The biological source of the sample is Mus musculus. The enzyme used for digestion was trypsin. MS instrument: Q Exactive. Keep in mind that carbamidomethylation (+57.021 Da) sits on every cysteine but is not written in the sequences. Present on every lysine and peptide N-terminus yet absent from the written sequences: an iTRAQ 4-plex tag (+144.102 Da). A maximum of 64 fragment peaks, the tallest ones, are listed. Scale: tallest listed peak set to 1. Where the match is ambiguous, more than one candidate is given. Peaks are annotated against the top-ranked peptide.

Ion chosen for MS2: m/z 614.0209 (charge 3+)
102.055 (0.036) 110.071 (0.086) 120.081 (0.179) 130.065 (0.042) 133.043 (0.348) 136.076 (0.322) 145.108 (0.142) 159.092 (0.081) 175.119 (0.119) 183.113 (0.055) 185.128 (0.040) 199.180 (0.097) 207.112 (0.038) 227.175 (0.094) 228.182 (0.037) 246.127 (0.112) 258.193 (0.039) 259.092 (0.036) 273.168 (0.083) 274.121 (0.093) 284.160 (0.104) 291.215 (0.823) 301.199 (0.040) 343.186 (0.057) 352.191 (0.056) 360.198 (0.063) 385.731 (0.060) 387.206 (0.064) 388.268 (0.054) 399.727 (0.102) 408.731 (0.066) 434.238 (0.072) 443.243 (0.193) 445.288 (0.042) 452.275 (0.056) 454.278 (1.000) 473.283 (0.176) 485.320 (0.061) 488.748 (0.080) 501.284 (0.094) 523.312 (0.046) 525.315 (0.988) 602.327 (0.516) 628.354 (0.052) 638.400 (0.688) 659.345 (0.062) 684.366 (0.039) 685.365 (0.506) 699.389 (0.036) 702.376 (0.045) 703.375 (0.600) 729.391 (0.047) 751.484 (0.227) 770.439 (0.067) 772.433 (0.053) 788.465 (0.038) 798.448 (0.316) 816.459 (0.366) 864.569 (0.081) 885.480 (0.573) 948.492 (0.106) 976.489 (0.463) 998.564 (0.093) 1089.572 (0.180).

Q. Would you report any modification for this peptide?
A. No.

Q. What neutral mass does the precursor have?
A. 1839.041 Da, where the mass equals 3 times (m/z − 1.00728).

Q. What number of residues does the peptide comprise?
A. Its length is 13 residues.

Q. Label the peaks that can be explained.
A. 102.06 = immonium E, 133.04 = immonium C(cam), 136.08 = immonium Y, 145.11 = tag ion, 185.13 = internal LA, 199.18 = internal LL-CO, 227.18 = internal LL, 246.13 = internal IC-CO, 273.17 = b1, 274.12 = internal IC, 291.22 = y1, 360.20 = b2, 387.21 = internal ICL, 445.29 = a3, 454.28 = y2, 473.28 = b3, 525.32 = y3, 602.33 = b4, 638.40 = y4, 685.37 = b5-H2O, 703.38 = b5, 751.48 = y5, 788.47 = a6, 798.45 = b6-H2O, 816.46 = b6, 864.57 = y6, 948.49 = a7, 976.49 = b7, 1089.57 = b8

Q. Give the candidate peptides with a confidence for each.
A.
- QSLETICLLLAYK 99%

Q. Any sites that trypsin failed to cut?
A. Missed sites: 0.

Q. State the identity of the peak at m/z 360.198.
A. The ion b2 gives the peak at m/z 360.198; it corresponds to the first 2 residues (QS), charge 1+.

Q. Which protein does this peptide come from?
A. Serine/threonine-protein phosphatase PP1-alpha catalytic subunit (Ppp1ca, P62137), residues 99 to 111 (not unique: other genes encoding it, 2).

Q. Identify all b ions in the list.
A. b1, b2, b3, b4, b5, b6, b7 and b8.